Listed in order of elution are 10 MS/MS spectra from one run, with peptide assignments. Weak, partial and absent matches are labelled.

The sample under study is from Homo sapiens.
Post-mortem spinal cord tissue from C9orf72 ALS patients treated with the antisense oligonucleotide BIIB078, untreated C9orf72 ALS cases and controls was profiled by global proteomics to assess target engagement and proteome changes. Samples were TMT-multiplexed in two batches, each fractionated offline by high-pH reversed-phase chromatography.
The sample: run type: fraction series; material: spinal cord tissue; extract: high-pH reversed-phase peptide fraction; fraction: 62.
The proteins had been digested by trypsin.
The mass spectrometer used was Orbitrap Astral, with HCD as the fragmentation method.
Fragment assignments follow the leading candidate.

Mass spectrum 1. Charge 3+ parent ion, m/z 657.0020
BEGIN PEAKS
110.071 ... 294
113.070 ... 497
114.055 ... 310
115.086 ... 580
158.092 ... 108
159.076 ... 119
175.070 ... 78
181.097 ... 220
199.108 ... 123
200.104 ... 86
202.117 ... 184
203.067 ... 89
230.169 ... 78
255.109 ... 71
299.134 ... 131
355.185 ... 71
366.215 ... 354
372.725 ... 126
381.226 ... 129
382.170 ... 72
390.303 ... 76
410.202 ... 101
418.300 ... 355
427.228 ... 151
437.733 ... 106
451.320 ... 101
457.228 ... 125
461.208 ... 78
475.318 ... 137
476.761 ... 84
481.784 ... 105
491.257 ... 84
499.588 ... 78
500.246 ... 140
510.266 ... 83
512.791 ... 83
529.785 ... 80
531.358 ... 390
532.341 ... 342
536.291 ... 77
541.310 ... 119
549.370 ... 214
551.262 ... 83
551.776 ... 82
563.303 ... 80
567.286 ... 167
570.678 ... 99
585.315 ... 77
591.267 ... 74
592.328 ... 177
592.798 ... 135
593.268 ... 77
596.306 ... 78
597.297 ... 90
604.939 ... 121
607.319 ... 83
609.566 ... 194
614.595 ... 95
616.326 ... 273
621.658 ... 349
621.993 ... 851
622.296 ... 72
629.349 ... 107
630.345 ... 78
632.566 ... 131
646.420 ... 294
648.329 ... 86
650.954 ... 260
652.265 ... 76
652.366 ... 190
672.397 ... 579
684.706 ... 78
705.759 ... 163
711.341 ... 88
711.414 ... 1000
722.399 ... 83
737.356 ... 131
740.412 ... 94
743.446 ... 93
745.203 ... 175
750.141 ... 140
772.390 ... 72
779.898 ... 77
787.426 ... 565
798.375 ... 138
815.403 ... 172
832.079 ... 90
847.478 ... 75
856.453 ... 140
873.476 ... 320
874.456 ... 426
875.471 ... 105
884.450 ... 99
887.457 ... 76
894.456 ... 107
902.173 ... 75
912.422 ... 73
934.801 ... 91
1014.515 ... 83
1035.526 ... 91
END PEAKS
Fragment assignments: no assignments
Sequence: no reliable match
Measured neutral mass: 1967.984 Da

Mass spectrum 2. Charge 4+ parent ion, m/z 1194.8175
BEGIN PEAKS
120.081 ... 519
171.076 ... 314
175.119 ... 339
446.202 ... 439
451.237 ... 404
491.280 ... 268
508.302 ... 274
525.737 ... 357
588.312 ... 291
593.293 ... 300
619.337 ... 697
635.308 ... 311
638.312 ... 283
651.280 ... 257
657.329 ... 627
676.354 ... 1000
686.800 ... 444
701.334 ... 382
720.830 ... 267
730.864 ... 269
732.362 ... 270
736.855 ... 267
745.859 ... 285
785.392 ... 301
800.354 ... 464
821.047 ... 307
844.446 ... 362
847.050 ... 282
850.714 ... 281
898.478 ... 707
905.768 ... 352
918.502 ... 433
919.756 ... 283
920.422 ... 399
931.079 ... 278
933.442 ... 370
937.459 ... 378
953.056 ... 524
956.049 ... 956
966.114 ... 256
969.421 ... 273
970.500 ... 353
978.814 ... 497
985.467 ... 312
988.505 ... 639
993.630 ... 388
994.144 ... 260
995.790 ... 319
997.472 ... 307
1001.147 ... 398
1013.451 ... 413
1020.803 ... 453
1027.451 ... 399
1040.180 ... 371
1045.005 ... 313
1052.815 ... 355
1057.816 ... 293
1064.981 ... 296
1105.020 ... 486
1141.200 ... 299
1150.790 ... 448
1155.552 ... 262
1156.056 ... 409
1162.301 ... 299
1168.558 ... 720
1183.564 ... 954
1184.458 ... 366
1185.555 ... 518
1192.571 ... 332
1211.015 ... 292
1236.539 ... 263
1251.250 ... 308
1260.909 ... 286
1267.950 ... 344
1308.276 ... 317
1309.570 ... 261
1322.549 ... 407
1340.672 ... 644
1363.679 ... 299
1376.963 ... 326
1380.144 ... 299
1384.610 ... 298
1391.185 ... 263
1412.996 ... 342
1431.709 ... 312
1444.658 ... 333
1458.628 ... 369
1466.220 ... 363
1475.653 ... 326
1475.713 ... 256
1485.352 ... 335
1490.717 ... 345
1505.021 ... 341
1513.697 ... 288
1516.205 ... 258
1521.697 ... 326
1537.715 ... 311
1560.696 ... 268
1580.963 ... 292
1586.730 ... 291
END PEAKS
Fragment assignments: no assignments
Sequence: no peptide assigned
Measured neutral mass: 4775.241 Da

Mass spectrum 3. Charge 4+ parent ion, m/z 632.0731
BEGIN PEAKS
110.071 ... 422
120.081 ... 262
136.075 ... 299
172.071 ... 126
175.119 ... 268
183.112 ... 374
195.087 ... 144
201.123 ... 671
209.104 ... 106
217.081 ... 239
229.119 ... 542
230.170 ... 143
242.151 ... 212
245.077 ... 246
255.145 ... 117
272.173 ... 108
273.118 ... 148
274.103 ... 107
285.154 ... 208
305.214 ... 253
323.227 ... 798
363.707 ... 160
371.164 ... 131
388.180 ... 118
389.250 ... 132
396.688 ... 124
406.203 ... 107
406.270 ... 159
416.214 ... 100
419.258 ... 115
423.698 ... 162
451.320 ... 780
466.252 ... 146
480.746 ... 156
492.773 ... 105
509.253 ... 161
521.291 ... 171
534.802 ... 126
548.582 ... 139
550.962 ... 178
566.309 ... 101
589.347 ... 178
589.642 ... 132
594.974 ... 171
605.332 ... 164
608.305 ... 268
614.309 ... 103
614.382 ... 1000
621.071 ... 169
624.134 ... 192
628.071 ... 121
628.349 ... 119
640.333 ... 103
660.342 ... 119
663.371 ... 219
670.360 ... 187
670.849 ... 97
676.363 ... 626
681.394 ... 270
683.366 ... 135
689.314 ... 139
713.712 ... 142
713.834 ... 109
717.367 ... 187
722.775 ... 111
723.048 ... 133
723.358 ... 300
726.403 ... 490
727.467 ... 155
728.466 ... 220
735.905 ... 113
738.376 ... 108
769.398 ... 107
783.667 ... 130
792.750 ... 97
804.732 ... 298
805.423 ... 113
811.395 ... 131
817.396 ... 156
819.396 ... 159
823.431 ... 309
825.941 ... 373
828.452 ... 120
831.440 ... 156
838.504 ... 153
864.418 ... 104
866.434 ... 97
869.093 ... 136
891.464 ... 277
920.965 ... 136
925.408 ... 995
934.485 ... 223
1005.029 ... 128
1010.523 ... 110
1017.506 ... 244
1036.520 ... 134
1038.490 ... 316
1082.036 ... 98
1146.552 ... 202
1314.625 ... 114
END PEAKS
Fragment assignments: no assignments
Sequence: unidentified
Measured neutral mass: 2524.263 Da

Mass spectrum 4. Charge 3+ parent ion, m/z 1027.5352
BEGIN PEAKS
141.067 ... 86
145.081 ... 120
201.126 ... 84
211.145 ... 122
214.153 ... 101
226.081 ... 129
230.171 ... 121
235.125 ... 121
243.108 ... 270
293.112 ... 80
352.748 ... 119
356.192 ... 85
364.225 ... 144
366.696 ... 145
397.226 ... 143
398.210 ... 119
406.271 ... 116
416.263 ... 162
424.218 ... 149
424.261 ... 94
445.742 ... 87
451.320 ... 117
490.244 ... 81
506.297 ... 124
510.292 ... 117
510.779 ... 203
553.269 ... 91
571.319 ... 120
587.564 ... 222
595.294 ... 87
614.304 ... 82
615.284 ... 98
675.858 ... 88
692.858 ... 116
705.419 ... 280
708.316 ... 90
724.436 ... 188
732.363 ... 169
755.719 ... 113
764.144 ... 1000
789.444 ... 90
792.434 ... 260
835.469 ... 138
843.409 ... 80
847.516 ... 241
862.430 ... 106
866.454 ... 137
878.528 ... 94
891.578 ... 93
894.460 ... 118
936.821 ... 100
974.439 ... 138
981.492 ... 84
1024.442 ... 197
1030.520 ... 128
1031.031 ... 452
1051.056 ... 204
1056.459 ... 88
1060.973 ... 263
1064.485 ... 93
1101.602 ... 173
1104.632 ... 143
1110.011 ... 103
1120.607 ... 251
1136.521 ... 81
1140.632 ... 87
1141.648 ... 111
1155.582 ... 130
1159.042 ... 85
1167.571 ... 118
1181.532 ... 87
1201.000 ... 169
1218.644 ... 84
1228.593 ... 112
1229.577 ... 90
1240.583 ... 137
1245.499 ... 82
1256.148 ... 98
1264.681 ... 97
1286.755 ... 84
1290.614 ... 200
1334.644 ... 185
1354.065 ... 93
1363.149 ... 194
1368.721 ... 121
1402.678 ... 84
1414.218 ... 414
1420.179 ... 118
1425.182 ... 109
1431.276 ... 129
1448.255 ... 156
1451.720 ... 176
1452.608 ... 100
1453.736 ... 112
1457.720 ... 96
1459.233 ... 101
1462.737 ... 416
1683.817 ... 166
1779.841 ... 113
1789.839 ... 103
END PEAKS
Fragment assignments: no assignments
Sequence: unidentified
Measured neutral mass: 3079.584 Da

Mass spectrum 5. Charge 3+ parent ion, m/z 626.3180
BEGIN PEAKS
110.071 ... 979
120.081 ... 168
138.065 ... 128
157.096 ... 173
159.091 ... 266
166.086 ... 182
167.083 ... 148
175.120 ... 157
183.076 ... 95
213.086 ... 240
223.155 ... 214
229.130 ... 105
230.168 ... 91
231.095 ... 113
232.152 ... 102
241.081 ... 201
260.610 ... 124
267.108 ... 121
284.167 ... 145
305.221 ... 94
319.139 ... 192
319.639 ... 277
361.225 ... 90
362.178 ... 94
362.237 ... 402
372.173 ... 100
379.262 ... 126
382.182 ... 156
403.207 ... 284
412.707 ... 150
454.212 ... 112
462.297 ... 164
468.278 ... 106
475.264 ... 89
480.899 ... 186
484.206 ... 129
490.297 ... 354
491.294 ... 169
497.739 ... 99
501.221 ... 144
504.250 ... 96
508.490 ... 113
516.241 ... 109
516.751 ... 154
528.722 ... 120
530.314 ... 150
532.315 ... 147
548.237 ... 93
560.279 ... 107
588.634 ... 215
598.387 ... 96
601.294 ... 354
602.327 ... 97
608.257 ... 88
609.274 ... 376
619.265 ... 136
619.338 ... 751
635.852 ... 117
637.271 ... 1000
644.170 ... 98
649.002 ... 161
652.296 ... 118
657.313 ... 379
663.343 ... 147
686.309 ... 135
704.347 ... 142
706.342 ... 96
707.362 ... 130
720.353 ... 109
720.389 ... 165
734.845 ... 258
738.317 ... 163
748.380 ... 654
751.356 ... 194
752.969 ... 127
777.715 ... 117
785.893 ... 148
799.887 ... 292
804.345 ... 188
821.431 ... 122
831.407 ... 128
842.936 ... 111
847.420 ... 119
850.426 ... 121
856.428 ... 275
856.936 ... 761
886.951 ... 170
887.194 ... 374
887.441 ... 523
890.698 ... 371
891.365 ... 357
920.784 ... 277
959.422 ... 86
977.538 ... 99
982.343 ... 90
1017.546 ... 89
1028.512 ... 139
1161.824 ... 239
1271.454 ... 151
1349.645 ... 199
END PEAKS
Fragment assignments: no assignments
Sequence: none found
Measured neutral mass: 1875.932 Da

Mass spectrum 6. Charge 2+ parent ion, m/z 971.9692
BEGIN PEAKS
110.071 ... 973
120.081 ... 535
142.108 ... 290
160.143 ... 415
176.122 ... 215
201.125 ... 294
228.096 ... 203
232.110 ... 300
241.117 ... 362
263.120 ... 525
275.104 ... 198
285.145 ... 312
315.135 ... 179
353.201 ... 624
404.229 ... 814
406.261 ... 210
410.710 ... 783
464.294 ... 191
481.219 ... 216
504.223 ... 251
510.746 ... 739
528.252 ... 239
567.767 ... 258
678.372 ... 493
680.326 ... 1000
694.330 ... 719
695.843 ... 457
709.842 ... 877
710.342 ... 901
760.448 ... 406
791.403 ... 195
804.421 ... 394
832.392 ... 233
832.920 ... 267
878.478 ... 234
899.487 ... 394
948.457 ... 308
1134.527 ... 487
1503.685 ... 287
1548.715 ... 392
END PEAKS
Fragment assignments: no assignments
Sequence: unassigned
Measured neutral mass: 1941.924 Da

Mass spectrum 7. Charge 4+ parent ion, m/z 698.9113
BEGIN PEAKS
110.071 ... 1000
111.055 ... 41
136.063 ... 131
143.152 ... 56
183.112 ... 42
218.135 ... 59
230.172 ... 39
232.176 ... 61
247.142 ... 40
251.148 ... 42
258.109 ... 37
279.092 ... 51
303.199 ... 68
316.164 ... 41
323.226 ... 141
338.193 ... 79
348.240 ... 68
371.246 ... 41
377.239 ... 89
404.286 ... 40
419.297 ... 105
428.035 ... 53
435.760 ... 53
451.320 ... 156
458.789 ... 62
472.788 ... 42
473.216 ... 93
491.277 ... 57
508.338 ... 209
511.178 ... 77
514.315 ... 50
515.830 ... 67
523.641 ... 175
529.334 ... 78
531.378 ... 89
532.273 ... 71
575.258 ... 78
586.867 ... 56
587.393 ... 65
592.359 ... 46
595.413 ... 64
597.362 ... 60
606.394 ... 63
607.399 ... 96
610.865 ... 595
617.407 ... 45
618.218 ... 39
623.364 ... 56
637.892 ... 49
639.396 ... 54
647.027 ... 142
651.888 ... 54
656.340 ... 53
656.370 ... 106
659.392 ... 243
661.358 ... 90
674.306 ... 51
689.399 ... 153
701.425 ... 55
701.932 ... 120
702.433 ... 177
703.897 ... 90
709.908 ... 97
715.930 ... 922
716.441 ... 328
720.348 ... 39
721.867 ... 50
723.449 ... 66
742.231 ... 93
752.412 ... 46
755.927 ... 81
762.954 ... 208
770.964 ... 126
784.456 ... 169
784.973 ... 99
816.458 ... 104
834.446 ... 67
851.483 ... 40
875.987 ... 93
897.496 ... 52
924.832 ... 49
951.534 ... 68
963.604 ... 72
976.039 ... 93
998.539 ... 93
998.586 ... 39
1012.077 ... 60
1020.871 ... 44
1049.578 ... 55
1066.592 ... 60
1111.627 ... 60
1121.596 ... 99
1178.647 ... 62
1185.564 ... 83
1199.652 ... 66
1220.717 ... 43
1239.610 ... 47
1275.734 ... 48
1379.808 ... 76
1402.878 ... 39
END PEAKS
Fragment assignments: no assignments
Sequence: no reliable match
Measured neutral mass: 2791.616 Da

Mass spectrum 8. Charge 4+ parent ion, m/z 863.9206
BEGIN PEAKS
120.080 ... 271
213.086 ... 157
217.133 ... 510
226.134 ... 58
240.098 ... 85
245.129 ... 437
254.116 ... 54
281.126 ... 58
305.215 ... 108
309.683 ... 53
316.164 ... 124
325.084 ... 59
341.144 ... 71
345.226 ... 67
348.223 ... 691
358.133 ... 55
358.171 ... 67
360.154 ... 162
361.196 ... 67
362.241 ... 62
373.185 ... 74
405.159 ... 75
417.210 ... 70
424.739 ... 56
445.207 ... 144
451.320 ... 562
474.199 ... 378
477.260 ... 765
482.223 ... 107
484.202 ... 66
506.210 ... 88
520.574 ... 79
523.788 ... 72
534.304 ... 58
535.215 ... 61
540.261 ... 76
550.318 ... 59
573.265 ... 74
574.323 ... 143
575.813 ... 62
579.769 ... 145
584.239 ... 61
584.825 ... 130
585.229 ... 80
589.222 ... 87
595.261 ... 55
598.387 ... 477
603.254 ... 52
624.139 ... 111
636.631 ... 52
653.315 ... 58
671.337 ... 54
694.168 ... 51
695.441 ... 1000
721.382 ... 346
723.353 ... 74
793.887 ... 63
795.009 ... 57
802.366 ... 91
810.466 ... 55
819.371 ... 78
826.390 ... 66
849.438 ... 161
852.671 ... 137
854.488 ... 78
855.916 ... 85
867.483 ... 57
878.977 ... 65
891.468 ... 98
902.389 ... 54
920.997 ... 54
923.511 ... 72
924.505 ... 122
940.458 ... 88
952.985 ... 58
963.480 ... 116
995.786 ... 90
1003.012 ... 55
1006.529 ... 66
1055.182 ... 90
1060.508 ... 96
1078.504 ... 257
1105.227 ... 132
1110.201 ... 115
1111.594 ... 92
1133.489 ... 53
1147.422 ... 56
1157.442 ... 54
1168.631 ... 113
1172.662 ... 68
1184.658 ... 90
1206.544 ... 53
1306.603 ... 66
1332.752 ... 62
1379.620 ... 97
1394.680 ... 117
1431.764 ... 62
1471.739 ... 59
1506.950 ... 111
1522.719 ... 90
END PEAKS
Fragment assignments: no assignments
Sequence: unknown
Measured neutral mass: 3451.653 Da

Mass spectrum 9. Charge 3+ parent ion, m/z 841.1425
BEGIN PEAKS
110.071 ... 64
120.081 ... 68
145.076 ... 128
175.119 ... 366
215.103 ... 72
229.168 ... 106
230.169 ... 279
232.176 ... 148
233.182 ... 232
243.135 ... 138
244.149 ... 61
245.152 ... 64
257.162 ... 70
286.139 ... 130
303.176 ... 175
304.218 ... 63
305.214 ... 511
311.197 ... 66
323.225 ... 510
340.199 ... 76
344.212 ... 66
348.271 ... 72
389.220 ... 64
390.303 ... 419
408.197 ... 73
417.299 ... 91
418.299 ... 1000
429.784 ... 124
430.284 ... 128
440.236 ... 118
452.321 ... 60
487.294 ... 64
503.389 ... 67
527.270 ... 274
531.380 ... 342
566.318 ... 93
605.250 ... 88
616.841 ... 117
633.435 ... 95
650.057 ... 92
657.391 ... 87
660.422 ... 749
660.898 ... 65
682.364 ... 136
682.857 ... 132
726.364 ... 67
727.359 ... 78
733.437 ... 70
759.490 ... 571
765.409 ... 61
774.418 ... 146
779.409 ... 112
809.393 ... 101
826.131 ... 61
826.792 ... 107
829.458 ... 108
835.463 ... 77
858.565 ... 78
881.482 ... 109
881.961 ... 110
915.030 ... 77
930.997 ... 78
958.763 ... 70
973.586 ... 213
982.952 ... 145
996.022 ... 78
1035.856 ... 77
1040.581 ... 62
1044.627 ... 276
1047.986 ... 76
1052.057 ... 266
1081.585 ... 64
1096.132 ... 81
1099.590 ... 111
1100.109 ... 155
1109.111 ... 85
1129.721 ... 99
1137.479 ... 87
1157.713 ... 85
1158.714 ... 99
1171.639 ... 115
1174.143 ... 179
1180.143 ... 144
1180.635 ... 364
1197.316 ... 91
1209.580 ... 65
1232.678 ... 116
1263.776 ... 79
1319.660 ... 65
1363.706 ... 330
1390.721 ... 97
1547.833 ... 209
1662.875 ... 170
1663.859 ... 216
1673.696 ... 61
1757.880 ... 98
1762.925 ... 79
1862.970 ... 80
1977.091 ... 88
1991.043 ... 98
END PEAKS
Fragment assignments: no assignments
Sequence: no peptide assigned
Measured neutral mass: 2520.406 Da

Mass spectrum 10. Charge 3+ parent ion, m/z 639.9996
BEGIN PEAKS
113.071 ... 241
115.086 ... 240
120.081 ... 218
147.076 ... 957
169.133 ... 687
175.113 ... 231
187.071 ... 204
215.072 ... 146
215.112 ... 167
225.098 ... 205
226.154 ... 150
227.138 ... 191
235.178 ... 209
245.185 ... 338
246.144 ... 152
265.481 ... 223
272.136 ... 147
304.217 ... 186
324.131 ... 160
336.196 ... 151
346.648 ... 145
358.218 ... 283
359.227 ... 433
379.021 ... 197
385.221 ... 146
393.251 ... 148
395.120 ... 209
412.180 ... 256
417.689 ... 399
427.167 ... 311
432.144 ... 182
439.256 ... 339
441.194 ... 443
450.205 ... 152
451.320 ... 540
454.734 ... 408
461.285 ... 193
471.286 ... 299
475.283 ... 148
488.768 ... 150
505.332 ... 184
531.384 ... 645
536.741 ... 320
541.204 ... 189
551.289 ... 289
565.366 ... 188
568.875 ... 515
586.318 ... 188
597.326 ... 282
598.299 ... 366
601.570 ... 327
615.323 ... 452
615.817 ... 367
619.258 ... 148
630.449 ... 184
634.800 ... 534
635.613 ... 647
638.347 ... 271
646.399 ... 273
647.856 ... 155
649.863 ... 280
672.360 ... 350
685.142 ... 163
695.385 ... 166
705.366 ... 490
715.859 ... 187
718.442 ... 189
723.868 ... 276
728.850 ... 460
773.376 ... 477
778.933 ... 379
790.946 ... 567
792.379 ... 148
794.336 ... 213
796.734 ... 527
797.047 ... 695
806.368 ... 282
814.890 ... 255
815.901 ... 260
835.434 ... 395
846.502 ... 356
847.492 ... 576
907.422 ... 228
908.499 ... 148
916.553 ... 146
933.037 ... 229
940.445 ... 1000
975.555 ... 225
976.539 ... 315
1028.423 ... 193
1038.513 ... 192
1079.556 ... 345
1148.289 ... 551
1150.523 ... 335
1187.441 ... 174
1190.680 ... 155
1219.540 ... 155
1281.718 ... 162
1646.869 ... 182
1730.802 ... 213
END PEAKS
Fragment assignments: no assignments
Sequence: not identified
Measured neutral mass: 1916.977 Da